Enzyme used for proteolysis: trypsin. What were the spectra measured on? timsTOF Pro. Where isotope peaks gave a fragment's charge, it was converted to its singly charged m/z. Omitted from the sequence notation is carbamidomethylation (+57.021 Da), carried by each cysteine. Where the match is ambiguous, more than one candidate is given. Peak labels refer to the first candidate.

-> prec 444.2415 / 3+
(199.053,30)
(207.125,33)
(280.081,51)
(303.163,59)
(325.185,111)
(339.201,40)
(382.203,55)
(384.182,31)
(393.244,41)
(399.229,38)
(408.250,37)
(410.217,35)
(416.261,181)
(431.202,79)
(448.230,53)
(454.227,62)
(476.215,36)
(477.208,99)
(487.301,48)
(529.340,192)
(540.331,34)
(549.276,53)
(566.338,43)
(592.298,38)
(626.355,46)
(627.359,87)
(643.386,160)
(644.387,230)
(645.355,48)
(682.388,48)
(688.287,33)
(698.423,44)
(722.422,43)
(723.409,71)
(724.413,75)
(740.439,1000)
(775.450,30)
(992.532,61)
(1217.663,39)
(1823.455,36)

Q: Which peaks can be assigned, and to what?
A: PNL internal at 325.185; b(3) at 339.201; y(3)-NH3 at 399.229; y(3) at 416.261; b(4) at 454.227; y(4) at 529.340; y(5)-NH3 at 626.355; y(5) at 643.386; y(6)-NH3 at 723.409; y(6) at 740.439; y(8) at 992.532

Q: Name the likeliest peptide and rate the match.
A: PQLDHPNLIQR (near certain, 99%)

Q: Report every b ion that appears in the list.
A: b3 and b4.

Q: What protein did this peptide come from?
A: Ciliary microtubule inner protein 2A (Cimip2a, Q9D4K5), residues 205 to 215.

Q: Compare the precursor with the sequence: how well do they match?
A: Against the calculated m/z of 444.2457, the error is -9.5 ppm.